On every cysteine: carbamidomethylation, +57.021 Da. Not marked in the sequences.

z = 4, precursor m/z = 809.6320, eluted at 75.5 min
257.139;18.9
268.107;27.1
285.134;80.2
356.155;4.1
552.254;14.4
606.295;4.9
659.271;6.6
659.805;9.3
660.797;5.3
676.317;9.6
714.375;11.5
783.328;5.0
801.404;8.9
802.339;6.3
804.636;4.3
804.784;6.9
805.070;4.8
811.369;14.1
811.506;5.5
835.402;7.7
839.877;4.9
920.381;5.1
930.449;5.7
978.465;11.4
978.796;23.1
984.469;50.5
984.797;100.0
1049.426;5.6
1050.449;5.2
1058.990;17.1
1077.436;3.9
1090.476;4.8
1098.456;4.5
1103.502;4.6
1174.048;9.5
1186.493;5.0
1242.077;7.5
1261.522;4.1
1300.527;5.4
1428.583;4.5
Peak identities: 676.317 is y5, 920.381 is y7 +ED, 1049.426 is y8 +E, 1186.493 is y9 +H, 1300.527 is y10 +N, 1428.583 is y11 +Q, 783.328 is y12++ +H, 839.877 is y13++ +L, 1058.990 is y17++, 1242.077 is y20++ +HTQ, 984.469 is y25+++, 285.134 is b2 +FH, 257.139 is a2, 356.155 is internal PGNS, 606.295 is internal PGNSIH, 984.797 is y25+++ M+1
Assignment: FHPGNSIHTQPEVILHQNHEEDNCVQR, probability 90%
Modifications: only the fixed ones
Molecular formula: C137H207N45O45S
Calculated mass: 3234.5013 Da
Error: -0.8 ppm
Intensity explained: 61%
Bonds covered: 11 of 26
Source protein: Transcription factor ETV6 (ETV6, P41212)

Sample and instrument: Source species: Homo sapiens. Method development for a DNA pull-down combined with on-bead digestion and dimethyl labeling or label-free LC-MS/MS quantification to identify transcription factors binding specific DNA motifs. Pull-down conditions (digestion, detergent, extract and DNA amounts) are optimised with an SP1 motif, then applied to GATA1, RUNX1 and SP1 motifs in K562 cells, primary foreskin fibroblasts and PBMCs, alongside deep nuclear proteomes of K562 and PBMCs. Conditions of this sample: strain: K562; treatment: none (nuclear proteome); extract: nuclear extract, FASP digest; method: label-free, SAX fractionation; fraction: SAX pH 8. How were the ions fragmented? By HCD.